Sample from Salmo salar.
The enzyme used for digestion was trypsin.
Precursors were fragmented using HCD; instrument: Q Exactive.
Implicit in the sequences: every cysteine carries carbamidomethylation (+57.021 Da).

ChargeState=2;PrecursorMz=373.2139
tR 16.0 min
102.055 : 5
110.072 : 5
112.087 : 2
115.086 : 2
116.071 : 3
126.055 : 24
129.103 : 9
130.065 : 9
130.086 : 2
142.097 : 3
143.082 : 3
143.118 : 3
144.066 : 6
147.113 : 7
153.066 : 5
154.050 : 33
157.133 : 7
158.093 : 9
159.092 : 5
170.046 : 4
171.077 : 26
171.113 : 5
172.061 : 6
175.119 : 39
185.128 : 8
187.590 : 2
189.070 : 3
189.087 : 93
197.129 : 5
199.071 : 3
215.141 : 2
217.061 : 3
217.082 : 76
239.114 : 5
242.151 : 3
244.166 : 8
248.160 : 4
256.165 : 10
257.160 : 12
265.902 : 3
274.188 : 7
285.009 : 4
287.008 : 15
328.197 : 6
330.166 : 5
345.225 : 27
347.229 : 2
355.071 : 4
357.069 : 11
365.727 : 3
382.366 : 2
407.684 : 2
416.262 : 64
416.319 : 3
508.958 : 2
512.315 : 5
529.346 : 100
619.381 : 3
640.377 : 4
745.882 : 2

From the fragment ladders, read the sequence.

At charge 2+, a precursor m/z of 373.2139 gives a neutral mass of 744.413 Da.

Series: y; read from: C-terminus; start: water plus a proton (19.018):
y1 175.119: +156.101 = R
y2 274.188: +99.069 = V
y3 345.225: +71.037 = A
y4 416.262: +71.037 = A
y5 529.346: +113.084 = L/I
Difference between MH+ and the last y ion: 216.07 = a gap (could be D + T, or E + S, in either order)

b series, read from the N-terminus, beginning at a proton (1.007):
b2 217.082: +216.075 = a gap (could be D + T, or E + S, in either order)
b3 330.166: +113.084 = L/I

Combined: [gap 216.075]LAAVR. These steps give only the mass of each gap. Any L could be I.

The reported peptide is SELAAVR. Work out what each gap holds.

216.075 Da is SE, whose residues add up to 216.075.
Its calculated mass is 744.413 Da, and the precursor gives 744.413.

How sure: confident, 99%
Ion assignments: 102.055 is immonium E | 112.087 is immonium R-NH3 | 115.086 is int. AA-CO | 143.082 is int. AA | 143.118 is int. AV-CO | 157.133 is int. LA-CO | 158.093 is y1-NH3 | 171.113 is int. AV | 175.119 is y1 | 185.128 is int. LA | 189.087 is a2 | 199.071 is b2-H2O | 217.082 is b2 | 242.151 is int. AAV | 256.165 is int. LAA | 257.160 is y2-NH3 | 274.188 is y2 | 328.197 is y3-NH3 | 330.166 is b3 | 345.225 is y3 | 416.262 is y4 | 512.315 is y5-NH3 | 529.346 is y5 | 640.377 is y6-H2O